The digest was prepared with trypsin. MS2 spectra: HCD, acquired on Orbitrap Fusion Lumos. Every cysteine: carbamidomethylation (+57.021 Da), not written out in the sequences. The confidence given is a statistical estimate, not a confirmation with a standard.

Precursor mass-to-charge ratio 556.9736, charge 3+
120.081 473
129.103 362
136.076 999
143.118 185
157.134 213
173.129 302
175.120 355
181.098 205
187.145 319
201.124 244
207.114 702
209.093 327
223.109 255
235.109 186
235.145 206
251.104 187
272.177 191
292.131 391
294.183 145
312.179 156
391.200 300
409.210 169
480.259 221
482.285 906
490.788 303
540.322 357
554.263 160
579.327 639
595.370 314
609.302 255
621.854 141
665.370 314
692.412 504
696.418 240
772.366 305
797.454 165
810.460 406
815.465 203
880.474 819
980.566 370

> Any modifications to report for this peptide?
No, none.

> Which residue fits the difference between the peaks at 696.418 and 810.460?
The step is 114.042; asparagine (N) has residue mass 114.043 and matches it.

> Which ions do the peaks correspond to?
y1 +R 175.120; y2 +H 312.179; y4 +GL 482.285; y5 +I 595.370; y6 +T 696.418; y7 +N 810.460; y9 +GL 980.566; y9^2 490.788; y10^2 +V 540.322; y11^2 +Y 621.854; y12^2 +S 665.370; b2-H2O 209.093; b4-H2O 409.210; Imm-Y 136.076

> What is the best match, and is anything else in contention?
EPISYVGLNTIGLHR, probability 99%
Apparently also in the isolation window: AYGMLGALYR (2+, m/z 557.79): b2 235.109; b3 292.131; y5 579.327; y6 692.412; y8 880.474